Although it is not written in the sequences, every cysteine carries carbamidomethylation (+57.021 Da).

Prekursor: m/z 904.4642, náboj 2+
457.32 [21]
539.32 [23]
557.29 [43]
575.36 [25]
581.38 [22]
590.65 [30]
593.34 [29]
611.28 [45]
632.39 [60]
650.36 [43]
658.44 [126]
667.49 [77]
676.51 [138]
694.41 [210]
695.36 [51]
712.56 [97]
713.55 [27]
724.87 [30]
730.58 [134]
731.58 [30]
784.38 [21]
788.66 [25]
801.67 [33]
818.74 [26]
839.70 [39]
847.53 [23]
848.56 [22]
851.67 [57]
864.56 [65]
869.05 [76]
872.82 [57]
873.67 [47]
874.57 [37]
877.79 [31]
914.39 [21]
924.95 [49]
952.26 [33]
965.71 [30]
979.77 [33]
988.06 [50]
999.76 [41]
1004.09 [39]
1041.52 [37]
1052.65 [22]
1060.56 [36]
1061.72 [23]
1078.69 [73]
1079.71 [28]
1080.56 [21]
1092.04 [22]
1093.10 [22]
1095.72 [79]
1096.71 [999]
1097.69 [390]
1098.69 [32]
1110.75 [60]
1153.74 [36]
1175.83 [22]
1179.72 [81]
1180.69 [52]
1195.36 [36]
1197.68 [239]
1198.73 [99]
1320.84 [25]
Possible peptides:
  ETEDK[+8.0142]TPTPAPSFLTR[+10.0083] 99%
Modifications: a heavy SILAC label on K5 and a heavy SILAC label on R16
Formula: C66[13C]12H124N14[15N]6O28
Calculated mass: 1806.9119 Da
Explained intensity: 58%
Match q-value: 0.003
Protein match: Methylcytosine dioxygenase TET1 (Tet1, Q3URK3)
Residues: 60-75
Taxon: Mus musculus
Order not fixed by the main ion series: E1-K5, T8-P9, S12-R16
Matched peaks: 730.58 y6, 801.67 y7, 999.76 y9, 1096.71 y10, 1197.68 y11, 611.28 b5, 1175.83 b11, 1179.72 y11-H2O, 658.44 y12-H2O++, 457.32 b4-H2O, 593.34 b5-H2O, 694.41 b6-H2O, 1060.56 b10-H2O, 712.56 b6 or y6-H2O, 731.58 y6 M+1, 1097.69 y10 M+1, 1198.73 y11 M+1

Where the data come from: Sample from Mus musculus. Sample conditions: material: embryonic stem cells; silac mix: empty vector IP (light) vs Tet1 FLAG IP (heavy). Protein digestion was performed with trypsin. Data were collected with CID fragmentation on LTQ Orbitrap Velos. MS2 resolution: low (0.5 m/z tolerance).